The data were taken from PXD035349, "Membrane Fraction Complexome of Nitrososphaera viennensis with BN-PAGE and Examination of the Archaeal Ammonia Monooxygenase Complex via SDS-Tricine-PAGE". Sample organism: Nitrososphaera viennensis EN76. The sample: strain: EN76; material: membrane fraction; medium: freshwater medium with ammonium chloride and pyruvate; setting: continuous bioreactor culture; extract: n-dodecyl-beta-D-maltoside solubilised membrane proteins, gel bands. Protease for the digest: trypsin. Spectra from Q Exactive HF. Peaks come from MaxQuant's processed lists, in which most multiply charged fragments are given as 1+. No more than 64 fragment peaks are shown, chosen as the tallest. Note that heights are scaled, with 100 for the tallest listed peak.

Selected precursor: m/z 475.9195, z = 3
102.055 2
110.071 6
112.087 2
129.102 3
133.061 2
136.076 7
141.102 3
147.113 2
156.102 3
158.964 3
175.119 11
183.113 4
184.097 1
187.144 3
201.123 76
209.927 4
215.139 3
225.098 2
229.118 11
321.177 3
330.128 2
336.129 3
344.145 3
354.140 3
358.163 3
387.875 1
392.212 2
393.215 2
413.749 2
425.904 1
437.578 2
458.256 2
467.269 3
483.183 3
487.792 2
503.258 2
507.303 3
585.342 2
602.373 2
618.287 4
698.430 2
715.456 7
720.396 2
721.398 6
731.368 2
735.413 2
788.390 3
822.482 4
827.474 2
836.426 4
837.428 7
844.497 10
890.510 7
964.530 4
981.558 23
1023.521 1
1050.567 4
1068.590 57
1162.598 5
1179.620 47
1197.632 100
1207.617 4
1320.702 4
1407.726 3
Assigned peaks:
* 175.119 = y1 +R
* 602.373 = y5
* 715.456 = y6 +I
* 844.497 = y7 +E
* 981.558 = y8 +H
* 1068.590 = y9 +S
* 1197.632 = y10 +E
* 437.578 = y11 3+ +I
* 229.118 = b2 +DI
* 358.163 = b3 +E
* 585.342 = y5-NH3
* 698.430 = y6-NH3
* 827.474 = y7-NH3
* 413.749 = y7-H2O 2+
* 964.530 = y8-NH3
* 1179.620 = y10-H2O
* 201.123 = a2
* 225.098 = internal SH
* 336.129 = internal ESH-H2O
* 354.140 = internal ESH
* 483.183 = internal ESHE
* 102.055 = imm. E
* 110.071 = imm. H
* 112.087 = imm. R-NH3
Candidate: DIESHEISAIRR (secure, 99%)
Molecular formula: C59H100N20O21
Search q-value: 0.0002
Protein's organism: Nitrososphaera viennensis
Measured neutral mass: 1424.737 Da